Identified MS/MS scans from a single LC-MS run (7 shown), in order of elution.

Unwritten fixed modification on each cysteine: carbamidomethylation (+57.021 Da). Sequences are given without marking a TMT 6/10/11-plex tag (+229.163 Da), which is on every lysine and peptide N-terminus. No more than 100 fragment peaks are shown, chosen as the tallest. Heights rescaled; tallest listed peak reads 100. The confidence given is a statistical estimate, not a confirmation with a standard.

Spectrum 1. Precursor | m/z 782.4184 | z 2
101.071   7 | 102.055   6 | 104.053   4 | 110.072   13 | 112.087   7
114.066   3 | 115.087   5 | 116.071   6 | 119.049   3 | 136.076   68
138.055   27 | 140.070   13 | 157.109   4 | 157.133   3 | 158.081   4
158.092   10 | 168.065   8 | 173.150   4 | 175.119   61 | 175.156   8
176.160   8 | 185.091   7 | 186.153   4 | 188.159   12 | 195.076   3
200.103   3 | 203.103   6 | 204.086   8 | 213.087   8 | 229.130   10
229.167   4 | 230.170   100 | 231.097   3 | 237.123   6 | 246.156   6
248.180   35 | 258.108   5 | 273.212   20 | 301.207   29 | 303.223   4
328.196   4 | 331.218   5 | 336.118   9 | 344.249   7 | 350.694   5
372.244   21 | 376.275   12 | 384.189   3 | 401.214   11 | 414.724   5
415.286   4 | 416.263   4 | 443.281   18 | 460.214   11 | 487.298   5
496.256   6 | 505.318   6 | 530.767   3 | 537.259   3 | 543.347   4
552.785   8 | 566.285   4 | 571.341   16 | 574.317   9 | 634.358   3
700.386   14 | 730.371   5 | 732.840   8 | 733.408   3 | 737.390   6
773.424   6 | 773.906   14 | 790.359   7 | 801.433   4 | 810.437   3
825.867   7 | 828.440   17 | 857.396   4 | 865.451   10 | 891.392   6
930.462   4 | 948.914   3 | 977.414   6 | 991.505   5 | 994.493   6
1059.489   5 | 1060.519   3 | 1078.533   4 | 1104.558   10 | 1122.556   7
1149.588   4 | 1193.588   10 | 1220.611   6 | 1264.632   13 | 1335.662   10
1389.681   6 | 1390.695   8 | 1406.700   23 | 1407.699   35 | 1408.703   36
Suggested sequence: TENLNEEEK
Confidence: 90%
Theoretical neutral mass: 1562.8194 Da
Share of listed intensity explained: 18%
Cleavages seen: 6 of 8
Protein: Lymphocyte cytosolic protein 1 (LCP1, A0A3Q1LSN0)
Assigned peaks: immonium E = 102.055, intact tag = 230.170, a1 = 303.223, b1 = 331.218, y1 = 376.275, y2-H2O = 487.298, y2 = 505.318, y7++ = 552.785, y3 = 634.358, precursor-H2O++ = 773.424, precursor-NH3++ = 773.906, b5 = 801.433, b6 = 930.462, y7 = 1104.558
Probable co-eluting peptide: AAAQEQYSAAVAR (2+), giving y1 = 175.119, y2 = 246.156, b2 = 372.244, y4 = 416.263, b3 = 443.281, b4 = 571.341, b5 = 700.386, y7 = 737.390, b6 = 828.440, y8 = 865.451, b7 = 991.505, y9 = 994.493, b8 = 1078.533, y10 = 1122.556, y11 = 1193.588, b10 = 1220.611, y12 = 1264.632

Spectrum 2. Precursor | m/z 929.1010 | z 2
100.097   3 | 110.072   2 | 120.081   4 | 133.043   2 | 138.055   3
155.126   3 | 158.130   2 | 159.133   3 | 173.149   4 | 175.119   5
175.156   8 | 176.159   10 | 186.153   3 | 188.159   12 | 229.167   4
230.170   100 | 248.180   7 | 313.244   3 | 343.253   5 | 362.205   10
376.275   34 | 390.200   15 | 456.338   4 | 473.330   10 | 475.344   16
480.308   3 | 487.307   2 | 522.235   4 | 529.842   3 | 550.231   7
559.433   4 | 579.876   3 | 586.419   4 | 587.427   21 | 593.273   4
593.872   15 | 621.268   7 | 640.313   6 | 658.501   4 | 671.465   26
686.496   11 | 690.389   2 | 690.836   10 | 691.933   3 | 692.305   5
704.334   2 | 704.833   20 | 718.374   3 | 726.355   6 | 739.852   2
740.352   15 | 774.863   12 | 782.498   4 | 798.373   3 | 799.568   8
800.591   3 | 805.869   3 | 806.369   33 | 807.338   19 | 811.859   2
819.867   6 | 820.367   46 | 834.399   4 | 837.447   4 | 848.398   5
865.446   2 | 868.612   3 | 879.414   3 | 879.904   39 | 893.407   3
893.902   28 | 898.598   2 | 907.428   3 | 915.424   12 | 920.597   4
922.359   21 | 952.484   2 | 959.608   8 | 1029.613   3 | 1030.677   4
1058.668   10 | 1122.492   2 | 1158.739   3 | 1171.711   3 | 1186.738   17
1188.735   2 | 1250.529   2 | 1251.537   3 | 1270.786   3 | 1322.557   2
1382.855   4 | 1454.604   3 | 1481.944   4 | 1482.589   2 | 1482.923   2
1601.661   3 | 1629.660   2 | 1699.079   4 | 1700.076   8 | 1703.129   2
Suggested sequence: KVICVQPVVK
Confidence: 99%
Theoretical neutral mass: 1856.1890 Da
Share of listed intensity explained: 37%
Cleavages seen: 8 of 9
Protein: C4b-binding protein alpha chain (C4BPA, Q28065)
Assigned peaks: immonium C(cam) = 133.043, intact tag = 230.170, y1 = 376.275, y2 = 475.344, b5++ = 529.842, a1 = 559.433, b1 = 587.427, b6++ = 593.872, a2 = 658.501, y4 = 671.465, b2 = 686.496, b8++ = 691.933, y5-NH3 = 782.498, b3 = 799.568, y6 = 898.598, precursor-NH3++ = 920.597, b4 = 959.608, a5 = 1030.677, b5 = 1058.668, a6 = 1158.739, y8 = 1171.711, b6 = 1186.738, y9 = 1270.786, b8 = 1382.855, b9 = 1481.944

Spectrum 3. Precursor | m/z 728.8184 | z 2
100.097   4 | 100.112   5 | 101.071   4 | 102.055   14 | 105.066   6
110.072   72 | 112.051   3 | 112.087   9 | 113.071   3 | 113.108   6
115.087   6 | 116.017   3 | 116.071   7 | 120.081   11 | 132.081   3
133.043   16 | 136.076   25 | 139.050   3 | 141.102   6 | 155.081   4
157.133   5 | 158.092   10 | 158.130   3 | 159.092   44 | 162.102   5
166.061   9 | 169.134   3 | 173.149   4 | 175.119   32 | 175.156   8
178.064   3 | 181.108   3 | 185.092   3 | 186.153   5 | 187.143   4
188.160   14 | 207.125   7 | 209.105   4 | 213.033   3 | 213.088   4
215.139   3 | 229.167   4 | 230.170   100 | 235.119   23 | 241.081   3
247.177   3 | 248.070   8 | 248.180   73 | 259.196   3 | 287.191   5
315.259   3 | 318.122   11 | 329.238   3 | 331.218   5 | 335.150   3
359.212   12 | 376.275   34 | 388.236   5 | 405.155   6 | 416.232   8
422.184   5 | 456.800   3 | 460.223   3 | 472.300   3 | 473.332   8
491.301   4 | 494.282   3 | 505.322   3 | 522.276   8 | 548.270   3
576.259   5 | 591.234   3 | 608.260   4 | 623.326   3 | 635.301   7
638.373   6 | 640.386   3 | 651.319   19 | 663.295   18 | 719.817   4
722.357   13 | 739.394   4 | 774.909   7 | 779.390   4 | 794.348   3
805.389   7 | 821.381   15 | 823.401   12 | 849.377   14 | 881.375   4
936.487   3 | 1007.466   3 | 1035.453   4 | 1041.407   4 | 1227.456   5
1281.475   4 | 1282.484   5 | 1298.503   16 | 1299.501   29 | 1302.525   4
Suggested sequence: GECSWWSCR
Confidence: 99%
Theoretical neutral mass: 1455.6226 Da
Share of listed intensity explained: 37%
Cleavages seen: 8 of 8
Protein: Hepatitis A virus cellular receptor 1 (MGC137099, Q2KII3)
Assigned peaks: immonium E = 102.055, immonium R-NH3 = 112.087, immonium C(cam) = 133.043, y1-NH3 = 158.092, immonium W = 159.092, y1 = 175.119, intact tag = 230.170, a1 = 259.196, b1 = 287.191, y2-NH3 = 318.122, y2 = 335.150, a2 = 388.236, y3-NH3 = 405.155, b2 = 416.232, y3 = 422.184, a3 = 548.270, b3 = 576.259, y4-NH3 = 591.234, y4 = 608.260, a4 = 635.301, b4 = 663.295, precursor-H2O++ = 719.817, y5 = 794.348, a5 = 821.381, b5 = 849.377, y6 = 881.375, a6 = 1007.466, b6 = 1035.453, y7 = 1041.407

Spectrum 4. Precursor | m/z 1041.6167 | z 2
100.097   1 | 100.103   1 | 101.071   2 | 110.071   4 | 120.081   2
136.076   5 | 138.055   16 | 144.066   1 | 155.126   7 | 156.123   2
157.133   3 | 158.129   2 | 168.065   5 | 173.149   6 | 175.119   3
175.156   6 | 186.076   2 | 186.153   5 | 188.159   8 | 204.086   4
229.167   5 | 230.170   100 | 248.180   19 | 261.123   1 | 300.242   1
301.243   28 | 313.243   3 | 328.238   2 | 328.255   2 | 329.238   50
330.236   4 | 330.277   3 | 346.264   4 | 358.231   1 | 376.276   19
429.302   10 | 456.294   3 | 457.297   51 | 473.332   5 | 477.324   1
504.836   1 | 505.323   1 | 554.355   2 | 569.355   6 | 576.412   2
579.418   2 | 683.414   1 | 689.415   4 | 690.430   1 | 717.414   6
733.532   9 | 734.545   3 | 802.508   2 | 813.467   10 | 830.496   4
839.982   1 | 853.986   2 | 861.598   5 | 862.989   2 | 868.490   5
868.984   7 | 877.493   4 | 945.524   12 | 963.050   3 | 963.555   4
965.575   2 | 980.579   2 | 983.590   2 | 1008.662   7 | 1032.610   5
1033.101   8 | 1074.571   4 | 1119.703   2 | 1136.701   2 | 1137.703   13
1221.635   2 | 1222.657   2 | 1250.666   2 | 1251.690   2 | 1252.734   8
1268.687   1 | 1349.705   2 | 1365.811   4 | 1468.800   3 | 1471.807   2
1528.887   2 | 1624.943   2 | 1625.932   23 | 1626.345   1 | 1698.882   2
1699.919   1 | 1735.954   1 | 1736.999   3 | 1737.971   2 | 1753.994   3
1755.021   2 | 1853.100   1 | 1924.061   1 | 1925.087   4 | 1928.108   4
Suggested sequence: VQPYLDEFQKK
Confidence: 99%
Theoretical neutral mass: 2081.2130 Da
Share of listed intensity explained: 69%
Cleavages seen: 10 of 10
Protein: Apolipoprotein A-I (APOA1, P15497)
Assigned peaks: immonium Q = 101.071, immonium F = 120.081, immonium Y = 136.076, intact tag = 230.170, PY internal = 261.123, a1 = 301.243, b1 = 329.238, y1 = 376.276, a2 = 429.302, b2 = 457.297, b3 = 554.355, y5++ = 569.355, y7++ = 683.414, a4 = 689.415, b4 = 717.414, y2 = 733.532, a5 = 802.508, y9++ = 813.467, b5 = 830.496, b10++ = 853.986, y3 = 861.598, y10-H2O++ = 868.490, y10-NH3++ = 868.984, y10++ = 877.493, b6 = 945.524, y4 = 1008.662, precursor-H2O++ = 1032.610, precursor-NH3++ = 1033.101, b7 = 1074.571, y5-H2O = 1119.703, y5 = 1137.703, b8 = 1221.635, y6 = 1252.734, b9 = 1349.705, y7 = 1365.811, y8 = 1528.887, y9 = 1625.932, y10-H2O = 1735.954, y10 = 1753.994

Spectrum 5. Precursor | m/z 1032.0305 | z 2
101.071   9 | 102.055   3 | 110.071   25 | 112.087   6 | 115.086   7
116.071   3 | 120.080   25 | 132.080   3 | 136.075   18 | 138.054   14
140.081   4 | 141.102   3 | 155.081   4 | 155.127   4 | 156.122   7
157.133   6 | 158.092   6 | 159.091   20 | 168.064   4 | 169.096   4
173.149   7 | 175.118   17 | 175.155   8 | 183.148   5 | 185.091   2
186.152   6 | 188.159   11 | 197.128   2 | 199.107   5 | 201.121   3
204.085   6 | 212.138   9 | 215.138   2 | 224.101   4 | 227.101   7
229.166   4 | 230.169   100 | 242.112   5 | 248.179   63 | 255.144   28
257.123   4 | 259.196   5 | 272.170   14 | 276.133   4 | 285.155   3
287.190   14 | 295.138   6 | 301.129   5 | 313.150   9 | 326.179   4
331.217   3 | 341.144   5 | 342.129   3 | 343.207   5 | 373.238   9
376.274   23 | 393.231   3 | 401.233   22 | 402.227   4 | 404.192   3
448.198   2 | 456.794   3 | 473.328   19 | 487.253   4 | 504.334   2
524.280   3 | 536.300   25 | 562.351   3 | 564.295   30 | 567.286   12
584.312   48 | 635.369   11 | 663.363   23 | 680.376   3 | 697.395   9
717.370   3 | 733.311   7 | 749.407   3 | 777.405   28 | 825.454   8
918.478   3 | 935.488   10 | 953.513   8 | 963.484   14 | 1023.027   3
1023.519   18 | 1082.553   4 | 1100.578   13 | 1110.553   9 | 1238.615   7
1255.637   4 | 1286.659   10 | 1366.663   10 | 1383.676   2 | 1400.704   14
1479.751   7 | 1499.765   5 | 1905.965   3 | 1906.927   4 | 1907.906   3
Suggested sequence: GNYVNWFQQIPGSAPR
Confidence: 90%
Theoretical neutral mass: 2062.0587 Da
Share of listed intensity explained: 67%
Cleavages seen: 13 of 15
Assigned peaks: immonium Q = 101.071, immonium R-NH3 = 112.087, immonium F = 120.080, immonium Y = 136.075, AP-CO internal = 141.102, PG internal = 155.081, y1-NH3 = 158.092, immonium W = 159.091, AP internal = 169.096, y1 = 175.118, PGS-H2O internal = 224.101, intact tag = 230.169, PGS internal = 242.112, y2-NH3 = 255.144, QQ internal = 257.123, a1 = 259.196, y2 = 272.170, FQ internal = 276.133, b1 = 287.190, NW internal = 301.129, PGSA internal = 313.150, y3-NH3 = 326.179, y3 = 343.207, a2 = 373.238, b2 = 401.233, FQQ internal = 404.192, NWF internal = 448.198, a3 = 536.300, b3 = 564.295, y6-NH3 = 567.286, y6 = 584.312, a4 = 635.369, b4 = 663.363, y7 = 697.395, a5 = 749.407, b5 = 777.405, y8 = 825.454, a6 = 935.488, y9 = 953.513, b6 = 963.484, precursor-H2O++ = 1023.027, precursor-NH3++ = 1023.519, a7 = 1082.553, y10 = 1100.578, b7 = 1110.553, b8 = 1238.615, y11 = 1286.659, b9 = 1366.663, y12-NH3 = 1383.676, y12 = 1400.704, b10 = 1479.751, y13 = 1499.765

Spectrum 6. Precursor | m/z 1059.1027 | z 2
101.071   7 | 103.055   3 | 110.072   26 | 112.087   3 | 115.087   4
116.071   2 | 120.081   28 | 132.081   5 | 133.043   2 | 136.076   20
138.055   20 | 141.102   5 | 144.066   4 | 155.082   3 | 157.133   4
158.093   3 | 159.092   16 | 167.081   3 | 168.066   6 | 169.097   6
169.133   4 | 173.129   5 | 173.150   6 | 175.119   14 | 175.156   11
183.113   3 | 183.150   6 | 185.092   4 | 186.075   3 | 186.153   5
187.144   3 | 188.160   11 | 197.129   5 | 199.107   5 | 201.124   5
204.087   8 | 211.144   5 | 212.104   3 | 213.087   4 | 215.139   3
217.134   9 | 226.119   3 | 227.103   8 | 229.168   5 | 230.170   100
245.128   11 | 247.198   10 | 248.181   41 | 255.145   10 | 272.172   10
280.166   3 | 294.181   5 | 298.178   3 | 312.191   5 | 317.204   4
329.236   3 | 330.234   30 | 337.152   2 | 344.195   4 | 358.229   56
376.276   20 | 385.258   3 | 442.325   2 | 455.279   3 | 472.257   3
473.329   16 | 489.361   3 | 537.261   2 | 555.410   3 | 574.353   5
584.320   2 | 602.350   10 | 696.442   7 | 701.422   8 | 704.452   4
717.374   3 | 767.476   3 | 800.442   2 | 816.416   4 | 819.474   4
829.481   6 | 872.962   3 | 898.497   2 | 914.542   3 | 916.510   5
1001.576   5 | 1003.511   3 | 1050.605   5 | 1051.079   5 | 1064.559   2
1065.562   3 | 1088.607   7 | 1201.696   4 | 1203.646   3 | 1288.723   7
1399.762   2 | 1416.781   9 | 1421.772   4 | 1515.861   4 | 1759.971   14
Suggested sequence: QPFVQSLSSFAPITLPR
Confidence: 99%
Theoretical neutral mass: 2116.1884 Da
Share of listed intensity explained: 49%
Cleavages seen: 14 of 16
Assigned peaks: immonium Q = 101.071, immonium R-NH3 = 112.087, immonium F = 120.081, y1-NH3 = 158.093, y1 = 175.119, intact tag = 230.170, y2-NH3 = 255.145, y2 = 272.172, PIT-H2O internal = 294.181, PIT internal = 312.191, a1 = 330.234, PFV internal = 344.195, b1 = 358.229, y3 = 385.258, b2 = 455.279, PFVQ internal = 472.257, a3 = 574.353, b3 = 602.350, y6 = 696.442, b4 = 701.422, y7 = 767.476, b5 = 829.481, b6-H2O = 898.497, y8 = 914.542, b6 = 916.510, y9 = 1001.576, precursor-NH3++ = 1050.605, y10 = 1088.607, y11 = 1201.696, b9 = 1203.646, y12 = 1288.723, y13-NH3 = 1399.762, y13 = 1416.781, b11 = 1421.772, y14 = 1515.861, y16 = 1759.971

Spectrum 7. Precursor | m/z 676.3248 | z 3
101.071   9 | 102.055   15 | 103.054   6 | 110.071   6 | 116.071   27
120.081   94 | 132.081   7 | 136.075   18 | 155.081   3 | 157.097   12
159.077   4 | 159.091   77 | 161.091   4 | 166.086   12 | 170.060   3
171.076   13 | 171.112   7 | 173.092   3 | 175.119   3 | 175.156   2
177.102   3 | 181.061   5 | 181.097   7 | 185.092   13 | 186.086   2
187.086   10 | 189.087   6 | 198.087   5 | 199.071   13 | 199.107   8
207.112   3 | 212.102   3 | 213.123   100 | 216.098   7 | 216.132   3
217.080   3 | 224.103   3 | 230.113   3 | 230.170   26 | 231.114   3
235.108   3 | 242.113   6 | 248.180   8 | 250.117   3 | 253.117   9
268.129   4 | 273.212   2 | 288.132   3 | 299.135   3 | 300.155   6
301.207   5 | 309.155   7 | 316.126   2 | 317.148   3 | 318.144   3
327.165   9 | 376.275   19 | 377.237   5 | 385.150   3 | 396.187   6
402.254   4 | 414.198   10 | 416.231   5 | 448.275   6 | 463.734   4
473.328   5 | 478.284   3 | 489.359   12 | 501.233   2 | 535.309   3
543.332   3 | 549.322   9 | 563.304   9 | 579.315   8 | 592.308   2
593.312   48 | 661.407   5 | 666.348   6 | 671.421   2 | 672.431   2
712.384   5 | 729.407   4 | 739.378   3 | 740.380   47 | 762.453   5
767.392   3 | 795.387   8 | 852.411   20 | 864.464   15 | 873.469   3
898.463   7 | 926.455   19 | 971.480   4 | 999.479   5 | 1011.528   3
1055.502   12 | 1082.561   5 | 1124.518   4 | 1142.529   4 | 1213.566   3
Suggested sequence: FTDFWESATSPTQSPP
Confidence: 99%
Theoretical neutral mass: 2025.9523 Da
Share of listed intensity explained: 66%
Cleavages seen: 11 of 15
Protein: Apolipoprotein C-III (APOC3, P19035)
Assigned peaks: immonium Q = 101.071, immonium E = 102.055, y1 = 116.071, immonium F = 120.081, AT-H2O internal = 155.081, SP-CO internal = 157.097, SA internal = 159.077, immonium W = 159.091, TS-CO internal = 161.091, TS-H2O internal = 171.076, PT-CO internal = 171.112, AT internal = 173.092, PT-H2O internal = 181.097, SP internal = 185.092, TS internal = 189.087, QS-H2O internal = 198.087, TD-H2O internal = 199.071, PT internal = 199.107, TQ-H2O internal = 212.102, y2 = 213.123, QS internal = 216.098, TD internal = 217.080, TQ internal = 230.113, intact tag = 230.170, WE-CO internal = 288.132, y3 = 300.155, PTQ-H2O internal = 309.155, WE internal = 316.126, PTQ internal = 327.165, b1 = 377.237, SPTQ internal = 414.198, b2 = 478.284, b3 = 593.312, a4 = 712.384, b4 = 740.380, a5 = 898.463, b5 = 926.455, b6 = 1055.502, b7-H2O = 1124.518, b7 = 1142.529, b8 = 1213.566

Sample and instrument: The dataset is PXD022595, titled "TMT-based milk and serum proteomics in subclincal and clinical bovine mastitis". The analysed material came from Bos taurus. Naturally occurring bovine mastitis was studied by quantifying milk and serum proteome changes in healthy cows, cows with subclinical mastitis and cows with clinical mastitis. Samples from individual cows were TMT sixplex labelled together with a pooled internal standard and analysed by shotgun LC-MS/MS; these runs are the serum sets. Experimental condition: material: serum. Enzymatic digestion was performed using trypsin. MS instrument: Q Exactive.